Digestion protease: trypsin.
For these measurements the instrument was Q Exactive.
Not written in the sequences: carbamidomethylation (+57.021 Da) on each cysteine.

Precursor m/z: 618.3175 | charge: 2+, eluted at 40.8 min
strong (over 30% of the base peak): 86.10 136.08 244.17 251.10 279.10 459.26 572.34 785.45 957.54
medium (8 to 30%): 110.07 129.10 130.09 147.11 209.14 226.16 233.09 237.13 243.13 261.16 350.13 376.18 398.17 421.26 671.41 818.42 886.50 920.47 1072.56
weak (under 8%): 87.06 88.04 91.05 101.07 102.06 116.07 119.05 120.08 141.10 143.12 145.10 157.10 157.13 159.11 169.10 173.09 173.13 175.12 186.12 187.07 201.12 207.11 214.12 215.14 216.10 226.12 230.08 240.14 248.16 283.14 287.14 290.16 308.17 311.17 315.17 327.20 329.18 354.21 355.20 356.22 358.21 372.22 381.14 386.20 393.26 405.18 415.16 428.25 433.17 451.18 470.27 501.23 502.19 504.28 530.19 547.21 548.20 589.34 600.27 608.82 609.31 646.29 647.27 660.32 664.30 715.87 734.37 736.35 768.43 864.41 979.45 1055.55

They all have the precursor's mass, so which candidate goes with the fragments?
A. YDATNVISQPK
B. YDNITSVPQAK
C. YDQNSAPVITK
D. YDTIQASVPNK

Answer: A

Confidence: secure, 99%
Peak identities: Imm-L/I (86.10) | Imm-N (87.06) | Imm-D (88.04) | Imm-Q (101.07) | y1-H2O (129.10) | y1-NH3 (130.09) | Imm-Y (136.08) | int AT-CO (145.10) | y1 (147.11) | int AT (173.09) | int IS-CO (173.13) | int NV-CO (186.12) | int DA (187.07) | int IS (201.12) | int NV (214.12) | int TN (216.10) | int QP (226.12) | y2-H2O (226.16) | y2 (244.17) | a2 (251.10) | b2 (279.10) | int ATN (287.14) | int ISQ-H2O (311.17) | int TNV (315.17) | y6-H2O++ (327.20) | int ISQ (329.18) | b3 (350.13) | y3-H2O (354.21) | y3-NH3 (355.20) | y3 (372.22) | int ATNV (386.20) | int TNVI (428.25) | b4-H2O (433.17) | b4 (451.18) | y4 (459.26) | y9-H2O++ (470.27) | b5-H2O (547.21) | b5-NH3 (548.20) | y5 (572.34) | parent-H2O++ (609.31) | b6-NH3 (647.27) | b6 (664.30) | y6 (671.41) | y7-NH3 (768.43) | y7 (785.45) | b8 (864.41) | y8 (886.50) | y9 (957.54) | y10-NH3 (1055.55) | y10 (1072.56)